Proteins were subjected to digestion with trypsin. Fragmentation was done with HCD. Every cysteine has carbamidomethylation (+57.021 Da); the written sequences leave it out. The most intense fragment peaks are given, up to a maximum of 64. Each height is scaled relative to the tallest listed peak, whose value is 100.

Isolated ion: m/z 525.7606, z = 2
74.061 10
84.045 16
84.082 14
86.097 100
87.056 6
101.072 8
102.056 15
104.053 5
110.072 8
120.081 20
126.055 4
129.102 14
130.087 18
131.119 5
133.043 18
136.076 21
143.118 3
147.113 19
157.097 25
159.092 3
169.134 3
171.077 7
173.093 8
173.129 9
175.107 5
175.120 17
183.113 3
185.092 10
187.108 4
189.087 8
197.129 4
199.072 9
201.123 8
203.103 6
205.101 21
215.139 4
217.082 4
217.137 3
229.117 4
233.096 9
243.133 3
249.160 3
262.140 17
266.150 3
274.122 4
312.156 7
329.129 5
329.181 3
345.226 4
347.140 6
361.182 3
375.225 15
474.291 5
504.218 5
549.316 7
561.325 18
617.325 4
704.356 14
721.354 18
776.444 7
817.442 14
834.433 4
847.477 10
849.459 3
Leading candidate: ESLCSVLDK
Conf.: confident, 99%
Other candidates: none
PTMs: only the fixed ones | Precursor error: +0.3 ppm
Ions assigned:
E-H2O immonium	84.045
K-NH3 immonium	84.082
L/I immonium	86.097
a1	102.056
y1-H2O	129.102
y1-NH3	130.087
C(cam) immonium	133.043
y1	147.113
a2	189.087
b2-H2O	199.072
b2	217.082
y2	262.140
b3-H2O	312.156
internal CSV-H2O	329.129
internal CSV	347.140
y6 2+	361.182
y3	375.225
y4	474.291
y5	561.325
y6	721.354
y7	834.433